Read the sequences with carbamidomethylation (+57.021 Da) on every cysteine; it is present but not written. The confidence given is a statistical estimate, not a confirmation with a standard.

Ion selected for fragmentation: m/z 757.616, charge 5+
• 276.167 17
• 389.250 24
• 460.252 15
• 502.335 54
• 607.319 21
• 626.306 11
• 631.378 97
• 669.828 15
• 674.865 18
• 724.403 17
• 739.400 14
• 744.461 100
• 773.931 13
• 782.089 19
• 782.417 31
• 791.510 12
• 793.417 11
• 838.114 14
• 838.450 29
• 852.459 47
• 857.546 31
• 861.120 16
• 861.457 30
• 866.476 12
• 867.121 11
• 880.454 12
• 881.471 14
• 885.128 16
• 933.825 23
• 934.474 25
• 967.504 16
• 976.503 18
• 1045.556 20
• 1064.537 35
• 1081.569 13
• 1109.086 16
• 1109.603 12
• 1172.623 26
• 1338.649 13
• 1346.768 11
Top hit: GPLAIREDPDKGVVVQGLSFHQPASAEQLLEILTR
Confidence: near certain
Competing matches: none in contention
Calculated mass: 3783.0319 Da
Explained intensity: 68%
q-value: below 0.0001
Stretches of unproven order: G1-D8, P9-D10, K11-V13, Q16-G17, L18-H21, P23-A24, A26-E27, T34-R35
Peaks accounted for: 276.17 -> y2, 389.25 -> y3, 502.34 -> y4, 631.38 -> y5, 744.46 -> y6, 857.55 -> y7, 852.46 -> b8, 1064.54 -> b10, 674.87 -> b13(2+), 724.40 -> b14(2+), 773.93 -> b15(2+), 866.48 -> b17(2+), 739.40 -> b21(3+), 1172.62 -> b22(2+), 782.09 -> b22(3+), 838.11 -> b24(3+), 867.12 -> b25(3+), 933.83 -> b27(3+), 976.50 -> b28(3+), 782.42 -> b22(3+)+i, 838.45 -> b24(3+)+i

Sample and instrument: In terms of species, the sample is from Homo sapiens. Sample conditions: strain: HEK293T; material: cells; treatment: paclitaxel (mitotic arrest); time: mitosis; medium: DMEM with 10% fetal bovine serum; extract: anti-FLAG immunoprecipitation, in-gel digest. The proteins had been digested by trypsin. Instrument: Q Exactive HF, HCD.